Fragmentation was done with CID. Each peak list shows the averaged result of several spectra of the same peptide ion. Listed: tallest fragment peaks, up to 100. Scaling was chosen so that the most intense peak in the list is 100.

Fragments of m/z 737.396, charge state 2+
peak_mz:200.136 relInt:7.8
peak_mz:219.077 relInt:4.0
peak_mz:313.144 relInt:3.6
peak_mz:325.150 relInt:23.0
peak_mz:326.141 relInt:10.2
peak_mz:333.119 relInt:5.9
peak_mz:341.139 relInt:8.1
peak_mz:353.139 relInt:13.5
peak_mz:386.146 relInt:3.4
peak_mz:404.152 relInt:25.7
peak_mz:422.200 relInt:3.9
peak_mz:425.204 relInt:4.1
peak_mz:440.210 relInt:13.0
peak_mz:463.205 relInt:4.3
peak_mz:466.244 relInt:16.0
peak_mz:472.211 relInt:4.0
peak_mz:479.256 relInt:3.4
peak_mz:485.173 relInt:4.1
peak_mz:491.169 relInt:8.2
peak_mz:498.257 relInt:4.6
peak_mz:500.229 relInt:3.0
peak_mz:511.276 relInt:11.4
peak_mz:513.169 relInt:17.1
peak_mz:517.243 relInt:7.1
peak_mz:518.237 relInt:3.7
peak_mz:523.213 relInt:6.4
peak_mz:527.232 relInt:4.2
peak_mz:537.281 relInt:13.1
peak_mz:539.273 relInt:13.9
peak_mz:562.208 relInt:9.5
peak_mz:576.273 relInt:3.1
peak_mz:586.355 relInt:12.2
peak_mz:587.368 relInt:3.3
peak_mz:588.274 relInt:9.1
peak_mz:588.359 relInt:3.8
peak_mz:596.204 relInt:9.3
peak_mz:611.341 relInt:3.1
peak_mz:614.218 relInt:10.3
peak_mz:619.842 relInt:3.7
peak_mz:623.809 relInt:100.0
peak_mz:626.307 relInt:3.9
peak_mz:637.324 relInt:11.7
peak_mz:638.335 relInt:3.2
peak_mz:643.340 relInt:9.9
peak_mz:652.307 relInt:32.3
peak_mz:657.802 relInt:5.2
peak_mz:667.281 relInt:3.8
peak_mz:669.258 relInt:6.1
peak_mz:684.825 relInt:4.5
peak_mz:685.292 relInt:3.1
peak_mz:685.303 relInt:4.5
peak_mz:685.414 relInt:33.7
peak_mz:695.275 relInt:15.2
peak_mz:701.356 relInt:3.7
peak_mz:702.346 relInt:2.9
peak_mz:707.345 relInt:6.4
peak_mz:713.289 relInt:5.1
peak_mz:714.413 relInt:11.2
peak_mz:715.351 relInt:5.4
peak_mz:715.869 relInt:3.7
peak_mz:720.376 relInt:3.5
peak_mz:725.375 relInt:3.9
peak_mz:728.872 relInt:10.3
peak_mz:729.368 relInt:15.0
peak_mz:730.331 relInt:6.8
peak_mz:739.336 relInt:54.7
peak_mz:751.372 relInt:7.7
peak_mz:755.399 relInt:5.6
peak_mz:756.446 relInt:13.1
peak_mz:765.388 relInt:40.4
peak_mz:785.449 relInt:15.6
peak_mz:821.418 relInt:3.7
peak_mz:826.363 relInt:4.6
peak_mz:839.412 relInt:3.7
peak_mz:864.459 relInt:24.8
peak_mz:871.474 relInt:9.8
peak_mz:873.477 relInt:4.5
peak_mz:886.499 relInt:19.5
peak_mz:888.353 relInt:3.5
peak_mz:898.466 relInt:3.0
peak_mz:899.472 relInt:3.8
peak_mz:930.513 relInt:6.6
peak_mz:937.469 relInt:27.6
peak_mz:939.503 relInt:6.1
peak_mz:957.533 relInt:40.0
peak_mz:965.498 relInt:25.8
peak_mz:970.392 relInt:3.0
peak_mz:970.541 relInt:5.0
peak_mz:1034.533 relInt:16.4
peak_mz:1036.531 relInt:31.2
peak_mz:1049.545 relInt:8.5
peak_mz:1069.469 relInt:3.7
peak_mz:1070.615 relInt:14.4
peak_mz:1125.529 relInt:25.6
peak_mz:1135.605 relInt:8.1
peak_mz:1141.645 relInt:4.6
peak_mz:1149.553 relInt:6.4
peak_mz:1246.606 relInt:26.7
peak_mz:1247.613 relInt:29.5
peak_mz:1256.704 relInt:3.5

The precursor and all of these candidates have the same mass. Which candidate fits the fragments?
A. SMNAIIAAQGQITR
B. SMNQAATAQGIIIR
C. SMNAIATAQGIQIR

Choose C, SMNAIATAQGIQIR. The number of matched b and y ions is 8 for A, 3 for B and 12 for C.

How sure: secure, 99%
What each peak is: 219.077 b2+, 333.119 b3+, 386.146 b4-H2O+, 404.152 b4+, 517.243 b5+, 586.355 y5+, 587.368 y5+ 13C, 588.274 b6+, 619.842 y12-NH3++, 714.413 y6+, 728.872 parent-NH3++, 729.368 parent-NH3++ 13C, 785.449 y7+, 886.499 y8+, 939.503 y9-H2O+, 957.533 y9+, 1070.615 y10+, 1141.645 y11+